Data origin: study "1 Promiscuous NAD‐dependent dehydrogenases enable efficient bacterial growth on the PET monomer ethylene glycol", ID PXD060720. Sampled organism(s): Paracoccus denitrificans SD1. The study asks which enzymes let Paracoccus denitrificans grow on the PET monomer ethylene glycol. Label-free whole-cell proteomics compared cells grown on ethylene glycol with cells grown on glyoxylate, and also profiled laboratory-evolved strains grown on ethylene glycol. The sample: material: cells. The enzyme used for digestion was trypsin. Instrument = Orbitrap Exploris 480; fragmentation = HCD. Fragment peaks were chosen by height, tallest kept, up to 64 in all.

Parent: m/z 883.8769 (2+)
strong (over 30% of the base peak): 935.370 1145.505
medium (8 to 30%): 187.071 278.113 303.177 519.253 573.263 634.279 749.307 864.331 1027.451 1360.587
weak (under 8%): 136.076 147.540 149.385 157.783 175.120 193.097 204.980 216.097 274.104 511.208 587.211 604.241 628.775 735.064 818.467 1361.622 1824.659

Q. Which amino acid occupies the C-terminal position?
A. The residue is arginine (R).

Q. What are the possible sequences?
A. GYGESQPIADN[+0.9840]DTDAGR (confidence 0.99)

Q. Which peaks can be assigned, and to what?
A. 1145.51 -> y11, 935.37 -> y9, 749.31 -> y7, 864.33 -> y8, 303.18 -> y3, 519.25 -> y5, 634.28 -> y6, 187.07 -> GE internal, 573.26 -> y11^2, 1360.59 -> y13, 278.11 -> b3, 216.10 -> SQ internal, 628.78 -> y12-NH3^2, 193.10 -> a2, 604.24 -> b6-H2O, 274.10 -> GES internal, 175.12 -> y1, 136.08 -> immonium Y

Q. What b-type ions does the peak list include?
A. b3.

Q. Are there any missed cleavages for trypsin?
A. No.